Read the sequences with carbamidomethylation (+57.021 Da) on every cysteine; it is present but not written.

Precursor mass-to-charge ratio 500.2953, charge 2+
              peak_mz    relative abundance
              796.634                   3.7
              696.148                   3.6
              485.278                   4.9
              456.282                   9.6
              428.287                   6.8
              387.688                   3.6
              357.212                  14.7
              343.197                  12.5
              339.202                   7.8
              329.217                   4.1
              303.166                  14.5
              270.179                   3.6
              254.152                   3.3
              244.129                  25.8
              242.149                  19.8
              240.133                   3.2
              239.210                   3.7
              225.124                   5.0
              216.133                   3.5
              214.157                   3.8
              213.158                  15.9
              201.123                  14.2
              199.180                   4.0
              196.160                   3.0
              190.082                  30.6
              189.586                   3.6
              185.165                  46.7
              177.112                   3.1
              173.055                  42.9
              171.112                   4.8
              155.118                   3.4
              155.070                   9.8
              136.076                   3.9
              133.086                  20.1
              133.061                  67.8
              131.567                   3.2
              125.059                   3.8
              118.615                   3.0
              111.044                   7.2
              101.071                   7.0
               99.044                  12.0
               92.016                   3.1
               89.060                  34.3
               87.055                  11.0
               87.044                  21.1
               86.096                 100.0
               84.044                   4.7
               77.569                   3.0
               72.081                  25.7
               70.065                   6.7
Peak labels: 133.06 [y1] | 190.08 [y2] | 303.17 [y3] | 213.16 [b2] | 357.21 [b4] | 456.28 [b5] | 173.06 [y2-NH3] | 339.20 [b4-H2O] | 185.17 [a2] | 329.22 [a4] | 428.29 [a5] | 171.11 [int(LG)] | 201.12 [int(IS)] | 242.15 [int(LQ)] | 244.13 [int(SGV)] | 270.18 [int(GVL)] | 72.08 [Imm-V] | 84.04 [Imm-Q-NH3] | 86.10 [Imm-L/I] | 87.06 [Imm-N] | 101.07 [Imm-Q]
Best match: VISGVLQLGN [near certain, 99%]
PTMs: none
Error: +0.0 ppm
Explained intensity: 71%
Cleavages seen: 6 of 9
Observed mass: 998.576 Da

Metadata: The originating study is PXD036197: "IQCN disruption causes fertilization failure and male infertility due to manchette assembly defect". The biological material was derived from Mus musculus. Sample conditions: strain: C57BL/6J; material: testis; time: 8 weeks of age; extract: calmodulin immunoprecipitation eluate. The proteins had been digested by trypsin. Which instrument? Q Exactive HF. Multiply charged fragments may be listed at their singly charged m/z, since the data were charge-deconvoluted.